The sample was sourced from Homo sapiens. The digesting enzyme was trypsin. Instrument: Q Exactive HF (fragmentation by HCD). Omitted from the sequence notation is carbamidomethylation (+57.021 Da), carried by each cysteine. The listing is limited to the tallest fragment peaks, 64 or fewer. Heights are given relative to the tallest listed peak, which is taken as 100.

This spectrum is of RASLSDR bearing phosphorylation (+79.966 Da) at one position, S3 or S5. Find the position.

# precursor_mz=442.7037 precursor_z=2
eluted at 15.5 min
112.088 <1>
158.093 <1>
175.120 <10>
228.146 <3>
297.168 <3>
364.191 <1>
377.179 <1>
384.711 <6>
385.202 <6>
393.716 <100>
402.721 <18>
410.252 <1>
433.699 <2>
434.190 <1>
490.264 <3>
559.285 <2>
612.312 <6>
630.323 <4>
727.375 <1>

The site is S3: RAS[+79.9663]LSDR. Take y3 at 377.179 and y4 at 490.264: this evidence fits S3 and not S5.

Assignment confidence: 0.99
Ions assigned:
- 393.72: parent-H3PO4^2
- 175.12: y1
- 612.31: b6-H3PO4
- 630.32: y6-H3PO4
- 228.15: b2
- 490.26: y4
- 297.17: b3-H3PO4
- 559.29: y5-H3PO4
- 433.70: parent-H2O^2
- 112.09: imm(R-NH3)
- 410.25: b4-H3PO4
- 158.09: y1-NH3
- 434.19: parent-NH3^2
- 377.18: y3